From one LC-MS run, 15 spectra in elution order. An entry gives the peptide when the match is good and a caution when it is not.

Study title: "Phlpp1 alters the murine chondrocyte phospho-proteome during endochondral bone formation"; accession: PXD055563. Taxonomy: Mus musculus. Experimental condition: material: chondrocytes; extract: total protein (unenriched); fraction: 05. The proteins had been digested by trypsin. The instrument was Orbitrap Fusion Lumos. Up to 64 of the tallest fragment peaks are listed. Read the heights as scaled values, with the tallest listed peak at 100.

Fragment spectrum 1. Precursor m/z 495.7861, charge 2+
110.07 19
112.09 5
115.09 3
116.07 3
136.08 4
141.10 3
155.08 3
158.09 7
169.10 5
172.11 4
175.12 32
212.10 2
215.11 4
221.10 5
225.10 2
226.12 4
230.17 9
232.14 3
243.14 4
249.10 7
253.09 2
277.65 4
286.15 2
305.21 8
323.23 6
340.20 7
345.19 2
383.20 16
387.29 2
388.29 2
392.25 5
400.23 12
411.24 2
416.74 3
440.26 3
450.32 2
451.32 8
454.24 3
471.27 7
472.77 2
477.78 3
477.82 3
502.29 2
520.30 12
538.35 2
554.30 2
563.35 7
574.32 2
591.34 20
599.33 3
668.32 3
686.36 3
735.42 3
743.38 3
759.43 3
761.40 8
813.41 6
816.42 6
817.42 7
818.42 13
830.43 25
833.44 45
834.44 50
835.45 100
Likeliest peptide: (+304.21)-SQAPAGR (highly likely, 95%)
Mods: a TMTpro tag on the N-terminus
Marked peaks: y1 (175.12); b3 (591.34); y4-NH3 (383.20); b2 (520.30); y4 (400.23); intact tag (305.21); y1-NH3 (158.09); y5 (471.27); a3 (563.35); b1 (392.25); immonium R-NH3 (112.09); y2-NH3 (215.11); int(PAG) (226.12); y5-NH3 (454.24); y6 (599.33); y2 (232.14); b5 (759.43); y3-NH3 (286.15); b2-H2O (502.29); b3-NH3 (574.32)

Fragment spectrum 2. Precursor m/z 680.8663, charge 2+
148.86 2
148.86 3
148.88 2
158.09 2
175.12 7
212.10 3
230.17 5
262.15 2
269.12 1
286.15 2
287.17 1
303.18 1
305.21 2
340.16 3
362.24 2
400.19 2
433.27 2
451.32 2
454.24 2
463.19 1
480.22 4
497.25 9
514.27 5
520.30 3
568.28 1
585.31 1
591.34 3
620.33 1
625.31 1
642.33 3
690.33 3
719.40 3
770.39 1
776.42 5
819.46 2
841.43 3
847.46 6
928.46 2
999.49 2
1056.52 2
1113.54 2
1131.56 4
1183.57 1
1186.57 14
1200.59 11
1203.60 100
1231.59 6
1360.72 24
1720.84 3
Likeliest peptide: (+304.21)-GAAASGGQGGAPR (more likely than not, 65%); alternatively (+304.21)-GAASAGGQGGAPR (less likely, 20%)
Marked peaks (best match): precursor (1360.72); y1 (175.12); b7 (776.42); y7 (642.33); b6 (719.40); y11 (928.46); b1 (362.24); b2 (433.27); intact tag (305.21); y12 (999.49); y1-NH3 (158.09); y6 (585.31); y7-NH3 (625.31); y6-NH3 (568.28)

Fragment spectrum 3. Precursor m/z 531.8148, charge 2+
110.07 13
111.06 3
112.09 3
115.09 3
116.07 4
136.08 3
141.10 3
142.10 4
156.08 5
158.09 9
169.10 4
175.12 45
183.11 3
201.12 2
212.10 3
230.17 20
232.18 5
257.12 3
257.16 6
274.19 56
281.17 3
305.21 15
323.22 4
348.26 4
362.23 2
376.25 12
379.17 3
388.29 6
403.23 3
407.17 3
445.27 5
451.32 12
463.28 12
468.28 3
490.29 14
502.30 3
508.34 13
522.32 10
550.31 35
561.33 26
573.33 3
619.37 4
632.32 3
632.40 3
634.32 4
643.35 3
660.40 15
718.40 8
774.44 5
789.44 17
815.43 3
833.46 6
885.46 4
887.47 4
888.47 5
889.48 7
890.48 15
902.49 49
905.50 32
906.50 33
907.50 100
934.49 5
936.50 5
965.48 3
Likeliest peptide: (+304.21)-GQAVEVR (almost certain, 99%)
Mods: a TMTpro tag on the N-terminus; From protein: Mediator of RNA polymerase II transcription subunit 12 (Med12, A2AGH6); Residues: 433-439
Marked peaks: y2 (274.19); y1 (175.12); b3 (561.33); b5 (789.44); b4 (660.40); intact tag (305.21); b2 (490.29); y1-NH3 (158.09); y2-NH3 (257.16); y4 (502.30); a4 (632.40); immonium R-NH3 (112.09); y5 (573.33); y3 (403.23); b1 (362.23)

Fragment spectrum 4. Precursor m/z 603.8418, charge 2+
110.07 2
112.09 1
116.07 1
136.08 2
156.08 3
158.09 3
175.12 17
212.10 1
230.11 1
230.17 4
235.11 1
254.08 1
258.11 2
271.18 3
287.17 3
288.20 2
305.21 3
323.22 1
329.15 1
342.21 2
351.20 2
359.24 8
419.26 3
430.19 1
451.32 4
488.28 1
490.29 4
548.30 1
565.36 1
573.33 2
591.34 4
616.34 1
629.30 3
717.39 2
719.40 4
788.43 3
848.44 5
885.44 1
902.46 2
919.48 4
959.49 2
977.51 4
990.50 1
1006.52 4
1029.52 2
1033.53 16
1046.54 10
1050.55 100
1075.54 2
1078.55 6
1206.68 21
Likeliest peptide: (+304.21)-NATQEALR (almost certain, 99%)
Mods: a TMTpro tag on the N-terminus; From protein: Carbohydrate sulfotransferase 11 (Chst11, Q9JME2); Residues: 223-230
Marked peaks: precursor (1206.68); y1 (175.12); y3 (359.24); b5 (848.44); b3 (591.34); b2 (490.29); b4 (719.40); b6 (919.48); intact tag (305.21); y7 (788.43); b1 (419.26); y1-NH3 (158.09); y2-NH3 (271.18); b3-H2O (573.33); y2 (288.20); y3-NH3 (342.21); y6 (717.39); int(ATQE) (430.19); y4 (488.28); int(QEA) (329.15); y5 (616.34); immonium R-NH3 (112.09)

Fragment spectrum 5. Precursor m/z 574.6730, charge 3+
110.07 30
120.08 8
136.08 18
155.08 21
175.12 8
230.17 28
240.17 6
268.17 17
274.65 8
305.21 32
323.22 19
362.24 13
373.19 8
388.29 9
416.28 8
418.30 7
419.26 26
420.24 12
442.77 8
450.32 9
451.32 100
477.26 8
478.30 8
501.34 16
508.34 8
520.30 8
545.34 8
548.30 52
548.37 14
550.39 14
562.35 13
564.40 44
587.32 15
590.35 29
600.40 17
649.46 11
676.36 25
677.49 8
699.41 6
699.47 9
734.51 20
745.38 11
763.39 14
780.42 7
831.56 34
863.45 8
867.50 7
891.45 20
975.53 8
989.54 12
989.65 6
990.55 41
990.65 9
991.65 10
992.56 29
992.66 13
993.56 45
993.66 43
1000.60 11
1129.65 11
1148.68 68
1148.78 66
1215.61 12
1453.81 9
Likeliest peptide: (+304.21)-GGEQSQPGLLK(+304.21) (almost certain, 99%)
Mods: a TMTpro tag on the N-terminus and a TMTpro tag on K11; From protein: Midasin (Mdn1, A2ANY6); Residues: 776-786
Marked peaks: y1 (451.32); b3 (548.30); y2 (564.40); y5 (831.56); intact tag (305.21); b2 (419.26); b4 (676.36); b6 (891.45); y4 (734.51); int(PGL) (268.17); b5 (763.39); b1 (362.24); b5-H2O (745.38); y5++ (416.28); y3 (677.49); a3 (520.30); a6 (863.45)

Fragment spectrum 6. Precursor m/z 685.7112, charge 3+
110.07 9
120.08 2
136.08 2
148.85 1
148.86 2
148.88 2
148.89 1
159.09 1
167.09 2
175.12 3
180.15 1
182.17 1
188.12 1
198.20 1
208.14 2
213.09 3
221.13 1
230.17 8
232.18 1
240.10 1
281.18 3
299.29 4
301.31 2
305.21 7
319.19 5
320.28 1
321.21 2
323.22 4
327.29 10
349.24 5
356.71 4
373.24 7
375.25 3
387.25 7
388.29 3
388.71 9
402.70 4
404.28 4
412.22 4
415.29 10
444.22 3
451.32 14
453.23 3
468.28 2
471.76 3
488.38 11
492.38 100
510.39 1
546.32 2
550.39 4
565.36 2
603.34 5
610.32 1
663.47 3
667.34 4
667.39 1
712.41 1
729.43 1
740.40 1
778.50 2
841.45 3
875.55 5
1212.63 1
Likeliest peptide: (+304.21)-M(+15.99)ASGHTFQPDLVK(+304.21) (almost certain, 99%)
Mods: a TMTpro tag on the N-terminus, oxidation on M1 and a TMTpro tag on K13; From protein: Acetoacetyl-CoA synthetase (Aacs, Q9D2R0); Residues: 589-601
Marked peaks: y1 (451.32); immonium H (110.07); intact tag (305.21); b4-CH4SO (603.34); y5 (875.55); b4 (667.34); b5++ (402.70); y2 (550.39); b6-CH4SO (841.45); b6-H2O++ (444.22); y3 (663.47); b6++ (453.23); immonium F (120.08); b3-CH4SO (546.32); y4 (778.50); b3 (610.32); b5-CH4SO (740.40)

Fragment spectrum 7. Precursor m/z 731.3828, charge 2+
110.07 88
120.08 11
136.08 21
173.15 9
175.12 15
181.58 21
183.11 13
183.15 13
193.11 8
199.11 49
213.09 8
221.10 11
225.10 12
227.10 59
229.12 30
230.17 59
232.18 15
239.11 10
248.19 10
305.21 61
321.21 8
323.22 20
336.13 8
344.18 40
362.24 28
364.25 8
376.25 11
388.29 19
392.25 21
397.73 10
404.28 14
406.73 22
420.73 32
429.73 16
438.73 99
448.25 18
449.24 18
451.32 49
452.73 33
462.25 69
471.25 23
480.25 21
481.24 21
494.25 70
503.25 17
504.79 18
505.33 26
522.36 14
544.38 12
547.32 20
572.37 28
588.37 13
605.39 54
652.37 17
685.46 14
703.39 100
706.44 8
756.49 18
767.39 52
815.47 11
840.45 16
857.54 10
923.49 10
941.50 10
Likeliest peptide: (+304.21)-SLM(+15.99)DHTIPEV (almost certain, 99%)
Mods: a TMTpro tag on the N-terminus and oxidation on M3; From protein: Syntenin-1 (Sdcbp, O08992); Residues: 290-299
Marked peaks: b4-CH4SO (703.39); immonium H (110.07); b6-H2O++ (494.25); intact tag (305.21); b4 (767.39); y3 (344.18); b5++ (452.73); y2-H2O (229.12); b2 (505.33); b1 (392.25); b3 (652.37); b6++ (503.25); b5-CH4SO (840.45); b3-CH4SO (588.37); b6-CH4SO (941.50); a1 (364.25)
Probable co-eluting peptide: (+304.21)-GPILATPGK(+304.21) (2+), giving y1 (451.32); b3 (572.37); y3 (605.39); b4 (685.46); y4 (706.44); b5 (756.49); b6 (857.54)

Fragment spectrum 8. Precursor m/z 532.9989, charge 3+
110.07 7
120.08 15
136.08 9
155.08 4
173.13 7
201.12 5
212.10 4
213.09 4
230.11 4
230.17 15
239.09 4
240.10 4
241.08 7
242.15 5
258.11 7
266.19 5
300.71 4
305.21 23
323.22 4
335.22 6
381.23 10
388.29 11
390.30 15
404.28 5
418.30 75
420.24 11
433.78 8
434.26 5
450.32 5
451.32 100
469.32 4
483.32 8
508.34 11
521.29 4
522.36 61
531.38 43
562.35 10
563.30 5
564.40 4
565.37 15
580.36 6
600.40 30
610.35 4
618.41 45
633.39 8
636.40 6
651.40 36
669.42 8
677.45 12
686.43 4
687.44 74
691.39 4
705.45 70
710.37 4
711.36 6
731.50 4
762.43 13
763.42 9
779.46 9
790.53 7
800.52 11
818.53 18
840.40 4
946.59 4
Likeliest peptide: (+304.21)-ILSSLQEAK(+304.21) (almost certain, 99%)
Mods: a TMTpro tag on the N-terminus and a TMTpro tag on K9; From protein: Chondroitin sulfate synthase 3 (Chsy3, Q5DTK1); Residues: 605-613
Marked peaks: y1 (451.32); b1 (418.30); b4-H2O (687.44); b4 (705.45); y2 (522.36); b3 (618.41); b2 (531.38); y3 (651.40); b3-H2O (600.40); intact tag (305.21); b5 (818.53); a1 (390.30); y4-NH3 (762.43); a4 (677.45); b5-H2O (800.52); y4-H2O++ (381.23); y4 (779.46); y3-H2O (633.39); int(QE) (258.11); int(LS-CO) (173.13); a5 (790.53); int(LQ) (242.15); int(LS) (201.12); int(QE-H2O) (240.10); int(QE-CO) (230.11); b6 (946.59)

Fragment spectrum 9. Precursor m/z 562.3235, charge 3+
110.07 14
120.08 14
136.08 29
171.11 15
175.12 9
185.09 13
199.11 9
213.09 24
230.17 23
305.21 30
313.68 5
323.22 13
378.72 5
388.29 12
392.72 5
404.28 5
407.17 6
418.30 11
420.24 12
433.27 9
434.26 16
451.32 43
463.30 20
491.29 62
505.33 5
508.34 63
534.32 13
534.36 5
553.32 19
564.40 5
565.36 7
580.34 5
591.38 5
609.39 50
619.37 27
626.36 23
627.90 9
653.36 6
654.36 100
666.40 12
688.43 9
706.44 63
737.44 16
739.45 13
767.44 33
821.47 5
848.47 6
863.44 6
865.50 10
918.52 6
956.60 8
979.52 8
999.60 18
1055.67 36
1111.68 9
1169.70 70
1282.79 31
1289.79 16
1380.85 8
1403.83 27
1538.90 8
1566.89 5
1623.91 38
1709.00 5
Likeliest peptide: (+304.21)-WYIPDPTGK(+304.21) (almost certain, 99%)
Mods: a TMTpro tag on the N-terminus and a TMTpro tag on K9; From protein: Glycosyltransferase 8 domain-containing protein 1 (Glt8d1, Q6NSU3); Residues: 349-357
Marked peaks: b2 (654.36); y4 (706.44); y2 (508.34); b1 (491.29); y3 (609.39); y1 (451.32); b3 (767.44); intact tag (305.21); immonium Y (136.08); int(PD) (213.09); a2 (626.36); a1 (463.30); int(PT-CO) (171.11); int(PD-CO) (185.09); a3 (739.45); y4-H2O (688.43); int(PT) (199.11); b5 (979.52); y6 (918.52); y5 (821.47); y3-H2O (591.38)

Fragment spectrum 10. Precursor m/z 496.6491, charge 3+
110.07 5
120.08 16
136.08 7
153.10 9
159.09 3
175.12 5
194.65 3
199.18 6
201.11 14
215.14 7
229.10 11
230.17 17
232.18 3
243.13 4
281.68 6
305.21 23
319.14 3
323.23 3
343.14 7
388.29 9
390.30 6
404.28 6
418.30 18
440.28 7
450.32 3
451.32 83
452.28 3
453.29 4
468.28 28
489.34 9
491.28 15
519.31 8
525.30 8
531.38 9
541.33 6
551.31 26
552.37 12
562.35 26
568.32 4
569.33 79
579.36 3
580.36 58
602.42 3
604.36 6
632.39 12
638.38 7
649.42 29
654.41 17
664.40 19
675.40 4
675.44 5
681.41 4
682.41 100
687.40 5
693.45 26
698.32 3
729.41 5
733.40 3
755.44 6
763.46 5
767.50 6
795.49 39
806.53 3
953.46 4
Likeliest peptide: (+304.21)-YTLLLEK(+304.21) (almost certain, 99%)
Mods: a TMTpro tag on the N-terminus and a TMTpro tag on K7; From protein: Nucleolar protein 11 (Nol11, Q8BJW5); Residues: 192-198
Marked peaks: b3 (682.41); y1 (451.32); b2 (569.33); y2 (580.36); b4 (795.49); b1 (468.28); b2-H2O (551.31); y2-H2O (562.35); y3 (693.45); intact tag (305.21); b3-H2O (664.40); a3 (654.41); immonium Y (136.08); a1 (440.28); int(TL) (215.14); a4 (767.50); y2-H2O++ (281.68); a2 (541.33); y3-H2O (675.44); int(LE) (243.13); y4 (806.53)

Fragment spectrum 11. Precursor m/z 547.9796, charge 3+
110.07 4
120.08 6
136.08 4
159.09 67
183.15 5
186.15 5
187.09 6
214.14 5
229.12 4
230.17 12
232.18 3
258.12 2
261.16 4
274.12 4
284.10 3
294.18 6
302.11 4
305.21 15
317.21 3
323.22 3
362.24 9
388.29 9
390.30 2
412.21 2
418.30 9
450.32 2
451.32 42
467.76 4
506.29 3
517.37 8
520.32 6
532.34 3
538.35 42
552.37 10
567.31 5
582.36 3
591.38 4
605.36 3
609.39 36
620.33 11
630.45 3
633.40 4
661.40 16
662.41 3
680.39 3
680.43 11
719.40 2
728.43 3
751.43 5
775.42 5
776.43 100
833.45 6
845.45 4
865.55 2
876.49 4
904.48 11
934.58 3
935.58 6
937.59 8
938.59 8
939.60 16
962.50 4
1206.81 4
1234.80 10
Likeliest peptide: (+304.21)-GWIDWAASK(+304.21) (almost certain, 99%)
Mods: a TMTpro tag on the N-terminus and a TMTpro tag on K9; From protein: Protein NDRG3 (Ndrg3, Q9QYF9); Residues: 169-177
Marked peaks: b4 (776.43); immonium W (159.09); y1 (451.32); y2 (538.35); y3 (609.39); b3 (661.40); intact tag (305.21); y4 (680.43); b1 (362.24); a2 (520.32); int(DW) (302.11); int(DW-CO) (274.12); int(ID) (229.12); b5 (962.50); y3-H2O (591.38); a3 (633.40); y4-H2O (662.41); int(WA) (258.12)

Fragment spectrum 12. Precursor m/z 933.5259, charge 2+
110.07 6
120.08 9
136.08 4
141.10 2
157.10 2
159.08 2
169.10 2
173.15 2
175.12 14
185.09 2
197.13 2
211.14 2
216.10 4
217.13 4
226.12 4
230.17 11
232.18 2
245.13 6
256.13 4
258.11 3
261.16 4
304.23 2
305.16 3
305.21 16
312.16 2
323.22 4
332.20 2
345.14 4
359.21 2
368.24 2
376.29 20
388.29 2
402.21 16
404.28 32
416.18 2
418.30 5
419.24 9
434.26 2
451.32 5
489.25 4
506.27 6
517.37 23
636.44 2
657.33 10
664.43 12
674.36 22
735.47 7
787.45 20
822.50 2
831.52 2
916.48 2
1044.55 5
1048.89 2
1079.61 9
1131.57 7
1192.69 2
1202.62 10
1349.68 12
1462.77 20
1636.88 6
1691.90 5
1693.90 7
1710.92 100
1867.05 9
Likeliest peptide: (+304.21)-VLFASQEIPASPFR (almost certain, 99%)
Mods: a TMTpro tag on the N-terminus; From protein: Filamin-B (Flnb, Q80X90); Residues: 823-836
Marked peaks: b1 (404.28); b2 (517.37); y6 (674.36); y13 (1462.77); y7 (787.45); a1 (376.29); intact tag (305.21); y3-NH3 (402.21); y1 (175.12); b3 (664.43); y12 (1349.68); y6-NH3 (657.33); y11 (1202.62); immonium F (120.08); y3 (419.24); b7 (1079.61); y10 (1131.57); b4 (735.47); y4 (506.27); int(PF) (245.13); y9 (1044.55); int(PAS) (256.13); int(SQE) (345.14); y4-NH3 (489.25); int(PF-CO) (217.13); int(SQ) (216.10); y2-NH3 (305.16); int(QE) (258.11); a3 (636.44); int(PA) (169.10); int(SP) (185.09); int(LFA) (332.20); b5 (822.50); b8 (1192.69); int(ASQE) (416.18); int(SP-CO) (157.10); y8 (916.48); int(PA-CO) (141.10); int(AS) (159.08); int(IP) (211.14)

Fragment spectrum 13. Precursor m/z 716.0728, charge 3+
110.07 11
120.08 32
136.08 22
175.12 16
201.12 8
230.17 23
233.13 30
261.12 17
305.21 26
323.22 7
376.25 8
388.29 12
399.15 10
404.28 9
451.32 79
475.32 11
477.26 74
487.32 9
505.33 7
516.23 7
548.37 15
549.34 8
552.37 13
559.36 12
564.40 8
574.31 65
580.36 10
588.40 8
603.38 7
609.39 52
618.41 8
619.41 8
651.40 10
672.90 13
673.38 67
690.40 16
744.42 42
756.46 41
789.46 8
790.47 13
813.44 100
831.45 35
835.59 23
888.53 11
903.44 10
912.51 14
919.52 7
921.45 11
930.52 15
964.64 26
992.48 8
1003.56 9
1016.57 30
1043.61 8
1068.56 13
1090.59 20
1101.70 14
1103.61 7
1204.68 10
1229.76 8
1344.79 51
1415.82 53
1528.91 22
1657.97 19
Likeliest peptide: (+304.21)-GDPVASVLSPYFGTK(+304.21) (almost certain, 99%)
Mods: a TMTpro tag on the N-terminus and a TMTpro tag on K15; From protein: Multiple inositol polyphosphate phosphatase 1 (Minpp1, Q9Z2L6); Residues: 36-50
Marked peaks: b6-H2O (813.44); y1 (451.32); b2 (477.26); b4 (673.38); b3 (574.31); y3 (609.39); b5 (744.42); y4 (756.46); b6 (831.45); immonium F (120.08); int(PY-CO) (233.13); y6 (1016.57); intact tag (305.21); immonium Y (136.08); int(PY) (261.12); b7 (930.52); b7-H2O (912.51); y2 (552.37); int(LS) (201.12); b8 (1043.61); y5 (919.52); y7 (1103.61)

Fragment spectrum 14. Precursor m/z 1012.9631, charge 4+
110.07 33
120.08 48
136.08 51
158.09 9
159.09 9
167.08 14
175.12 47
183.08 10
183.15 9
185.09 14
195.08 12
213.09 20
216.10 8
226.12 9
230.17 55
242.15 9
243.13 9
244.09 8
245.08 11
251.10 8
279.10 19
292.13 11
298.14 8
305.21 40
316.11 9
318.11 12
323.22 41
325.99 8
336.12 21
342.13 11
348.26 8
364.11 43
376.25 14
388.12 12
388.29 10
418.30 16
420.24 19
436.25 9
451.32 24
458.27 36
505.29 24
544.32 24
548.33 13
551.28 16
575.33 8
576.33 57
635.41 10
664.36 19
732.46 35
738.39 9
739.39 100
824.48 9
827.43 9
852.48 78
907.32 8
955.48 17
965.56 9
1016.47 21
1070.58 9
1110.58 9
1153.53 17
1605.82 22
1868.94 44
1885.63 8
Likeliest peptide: (+304.21)-AEAYLIEEM(+15.99)YDEAIQDYEAAQEHNENDQQIR (highly likely, 90%)
Mods: a TMTpro tag on the N-terminus and oxidation on M9; From protein: DnaJ homolog subfamily C member 3 (Dnajc3, Q91YW3); Residues: 347-377
Marked peaks: b4 (739.39); b5 (852.48); b3 (576.33); immonium Y (136.08); y1 (175.12); intact tag (305.21); immonium H (110.07); y4 (544.32); b2 (505.29); y8 (1016.47); y9 (1153.53); b1 (376.25); a3 (548.33); b6 (965.56); y1-NH3 (158.09); int(DEA) (316.11); a5 (824.48); a1 (348.26)

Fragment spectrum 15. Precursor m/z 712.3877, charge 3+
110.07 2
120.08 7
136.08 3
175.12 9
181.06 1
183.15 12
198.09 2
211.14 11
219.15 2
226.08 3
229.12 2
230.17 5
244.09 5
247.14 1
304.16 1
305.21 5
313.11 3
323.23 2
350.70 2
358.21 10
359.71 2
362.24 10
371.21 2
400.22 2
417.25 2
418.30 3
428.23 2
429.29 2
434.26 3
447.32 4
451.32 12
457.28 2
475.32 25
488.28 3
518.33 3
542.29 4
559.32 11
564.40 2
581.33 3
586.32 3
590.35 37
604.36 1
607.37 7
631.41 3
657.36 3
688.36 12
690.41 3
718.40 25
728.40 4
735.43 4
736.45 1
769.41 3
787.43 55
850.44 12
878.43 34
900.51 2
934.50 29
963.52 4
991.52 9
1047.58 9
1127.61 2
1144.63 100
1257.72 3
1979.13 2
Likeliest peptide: (+304.21)-GIDQC(+57.02)IPLFVEAALER (almost certain, 99%)
Mods: a TMTpro tag on the N-terminus and carbamidomethylation on C5; From protein: Importin-7 (Ipo7, Q9EPL8); Residues: 753-768
Marked peaks: y10 (1144.63); y7 (787.43); b3 (590.35); b5 (878.43); y8 (934.50); b2 (475.32); b4 (718.40); int(IP-CO) (183.15); a5 (850.44); y6 (688.36); y5 (559.32); int(IP) (211.14); int(PLF) (358.21); b1 (362.24); y9 (1047.58); y1 (175.12); b6 (991.52); immonium F (120.08); int(DQ) (244.09); intact tag (305.21); y5-NH3 (542.29); a6 (963.52); a2 (447.32); int(PLFVE) (586.32); int(PLFVEA) (657.36); y7-H2O (769.41); a4 (690.41); y11 (1257.72); y4 (488.28); int(PLFV) (457.28); y10-NH3 (1127.61); int(FV-CO) (219.15); y3 (417.25); y3-NH3 (400.22); int(ID) (229.12); y2 (304.16); int(FV) (247.14)